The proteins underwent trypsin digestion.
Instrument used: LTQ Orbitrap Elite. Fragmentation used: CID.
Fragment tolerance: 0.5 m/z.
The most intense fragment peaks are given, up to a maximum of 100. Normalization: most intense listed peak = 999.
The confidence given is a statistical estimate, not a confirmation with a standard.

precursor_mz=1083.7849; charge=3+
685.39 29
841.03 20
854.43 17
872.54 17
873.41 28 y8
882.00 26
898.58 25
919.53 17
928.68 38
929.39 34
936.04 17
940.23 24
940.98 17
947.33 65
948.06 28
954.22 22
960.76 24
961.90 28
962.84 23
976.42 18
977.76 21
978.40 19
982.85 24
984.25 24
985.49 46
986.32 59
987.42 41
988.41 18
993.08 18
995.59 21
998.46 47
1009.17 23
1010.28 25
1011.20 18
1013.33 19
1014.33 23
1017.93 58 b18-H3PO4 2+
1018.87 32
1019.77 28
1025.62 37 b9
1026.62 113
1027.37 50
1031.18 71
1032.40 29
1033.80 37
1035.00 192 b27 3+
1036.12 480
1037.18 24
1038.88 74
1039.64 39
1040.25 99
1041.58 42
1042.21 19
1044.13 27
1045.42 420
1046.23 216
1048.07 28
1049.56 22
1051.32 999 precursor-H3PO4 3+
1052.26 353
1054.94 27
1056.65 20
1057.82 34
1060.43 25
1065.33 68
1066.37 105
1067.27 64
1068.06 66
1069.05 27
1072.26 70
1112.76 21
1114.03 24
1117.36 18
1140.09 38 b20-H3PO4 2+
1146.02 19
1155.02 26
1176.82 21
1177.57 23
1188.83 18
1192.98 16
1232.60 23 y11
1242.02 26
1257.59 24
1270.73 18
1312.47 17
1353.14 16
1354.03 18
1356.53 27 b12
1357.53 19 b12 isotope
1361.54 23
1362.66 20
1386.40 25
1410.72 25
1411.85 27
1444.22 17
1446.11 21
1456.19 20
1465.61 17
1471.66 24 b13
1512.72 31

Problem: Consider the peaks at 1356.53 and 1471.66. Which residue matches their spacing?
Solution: Gap 115.13: aspartate (D), residue mass 115.03.

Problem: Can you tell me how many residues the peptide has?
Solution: A total of 28 residues.

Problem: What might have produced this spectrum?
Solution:
1) HSSDVLKEESEDDQNHS[Phospho]DEDNTEVSPVK 0.98

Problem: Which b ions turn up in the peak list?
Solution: b9, b12, b13 and b27.

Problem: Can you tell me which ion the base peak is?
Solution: That peak, m/z 1051.32, is precursor-H3PO4 3+: the whole peptide after loss of phosphoric acid.

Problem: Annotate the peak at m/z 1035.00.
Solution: The peak at m/z 1035.00 is b27 3+: the first 27 residues (HSSDVLKEESEDDQNHSDEDNTEVSPV), charge 3+.

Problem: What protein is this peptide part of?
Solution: Ras-specific guanine nucleotide-releasing factor 1 (Rasgrf1, P27671), residues 821 to 848.